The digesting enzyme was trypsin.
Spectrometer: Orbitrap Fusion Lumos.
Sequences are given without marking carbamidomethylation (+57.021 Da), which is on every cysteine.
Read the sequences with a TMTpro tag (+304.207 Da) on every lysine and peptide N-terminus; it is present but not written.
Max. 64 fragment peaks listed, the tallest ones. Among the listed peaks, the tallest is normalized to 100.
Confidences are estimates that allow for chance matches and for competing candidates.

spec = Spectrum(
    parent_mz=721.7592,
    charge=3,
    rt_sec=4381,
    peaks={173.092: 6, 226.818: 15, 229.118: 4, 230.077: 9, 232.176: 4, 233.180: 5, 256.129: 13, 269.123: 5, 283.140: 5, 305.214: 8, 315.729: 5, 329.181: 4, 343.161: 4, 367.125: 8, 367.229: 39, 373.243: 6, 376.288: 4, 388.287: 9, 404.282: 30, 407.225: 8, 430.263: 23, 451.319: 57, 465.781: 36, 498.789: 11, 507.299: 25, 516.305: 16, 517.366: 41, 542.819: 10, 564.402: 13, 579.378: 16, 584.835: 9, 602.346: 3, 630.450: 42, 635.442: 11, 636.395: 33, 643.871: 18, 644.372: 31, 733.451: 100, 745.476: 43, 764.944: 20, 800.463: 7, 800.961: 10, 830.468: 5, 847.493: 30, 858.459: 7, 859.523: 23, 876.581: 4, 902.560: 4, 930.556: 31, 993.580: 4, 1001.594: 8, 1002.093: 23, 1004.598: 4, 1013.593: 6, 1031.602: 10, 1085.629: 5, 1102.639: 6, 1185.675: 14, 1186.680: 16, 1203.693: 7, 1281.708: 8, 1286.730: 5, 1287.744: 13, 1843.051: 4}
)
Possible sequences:
  VLLDNATATINPGQK, near certain, 99%
Modified residues: only the fixed ones
Precursor error: +0.1 ppm
Backbone bonds with an ion: 14 of 14
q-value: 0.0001
Order not shown by the fragments: none
Fragment assignments:
AT internal 173.09
LD internal 229.12
DN internal 230.08
NPG internal 269.12
PGQ internal 283.14
whole tag 305.21
TIN internal 329.18
LDN internal 343.16
y4++ 367.23
a1+ 376.29
b1+ 404.28
y1+ 451.32
b2+ 517.37
y2+ 579.38
b3+ 630.45
y3+ 636.40
y10-H2O++ 643.87
y4+ 733.45
b4+ 745.48
y5-NH3+ 830.47
y5+ 847.49
b5+ 859.52
a6+ 902.56
b6+ 930.56
b7-H2O+ 1013.59
b7+ 1031.60
b8+ 1102.64
b9-H2O+ 1185.68
b9-H2O+ isotope 1186.68
b9+ 1203.69
y10-H2O+ 1286.73